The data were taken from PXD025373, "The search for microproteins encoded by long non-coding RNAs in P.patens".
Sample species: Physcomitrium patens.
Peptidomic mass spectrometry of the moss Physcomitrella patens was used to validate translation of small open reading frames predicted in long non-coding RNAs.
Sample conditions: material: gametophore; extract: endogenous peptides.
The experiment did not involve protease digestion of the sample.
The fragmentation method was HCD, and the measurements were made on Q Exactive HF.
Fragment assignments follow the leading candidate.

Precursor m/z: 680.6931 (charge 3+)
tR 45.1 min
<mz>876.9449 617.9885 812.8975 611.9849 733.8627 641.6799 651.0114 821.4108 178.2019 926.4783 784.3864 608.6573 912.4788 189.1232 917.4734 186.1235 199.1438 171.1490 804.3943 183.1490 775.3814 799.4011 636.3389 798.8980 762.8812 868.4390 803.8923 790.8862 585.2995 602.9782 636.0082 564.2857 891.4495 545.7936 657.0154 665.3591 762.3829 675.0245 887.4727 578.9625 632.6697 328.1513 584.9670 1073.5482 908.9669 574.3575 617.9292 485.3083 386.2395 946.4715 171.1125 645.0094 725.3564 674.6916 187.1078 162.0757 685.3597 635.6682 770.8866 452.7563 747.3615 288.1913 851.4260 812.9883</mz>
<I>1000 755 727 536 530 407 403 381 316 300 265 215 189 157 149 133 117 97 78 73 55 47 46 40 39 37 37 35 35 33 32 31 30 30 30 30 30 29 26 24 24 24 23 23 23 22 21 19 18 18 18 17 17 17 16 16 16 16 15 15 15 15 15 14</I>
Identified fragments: y2 = 189.1232 | y3 = 288.1913 | y6 = 574.3575 | b7 2+ = 452.7563 | b8 2+ = 545.7936 | b11 2+ = 733.8627 | b12 2+ = 784.3864 | b13 2+ = 812.8975 | b14 2+ = 876.9449 | b15 2+ = 926.4783 | y2-H2O = 171.1125 | b7-NH3 = 887.4727 | b8-NH3 = 1073.5482 | b11-NH3 2+ = 725.3564 | b12-H2O 2+ = 775.3814 | b13-H2O 2+ = 803.8923 | b14-NH3 2+ = 868.4390 | b15-H2O 2+ = 917.4734 | prec-H2O 3+ = 674.6916 | prec-NH3 3+ = 675.0245 | int. VV-CO = 171.1490 | int. GK = 186.1235 | int. VV = 199.1438 | int. TGKV = 386.2395
Sequences that fit:
* VLRRESYWFNDTGKVVA - good, 90%
Modifications: none
Error: -0.7 ppm
Matched intensity: 48%
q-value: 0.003
Order taken from the database: V1-Y7, F9-D11, V16-A17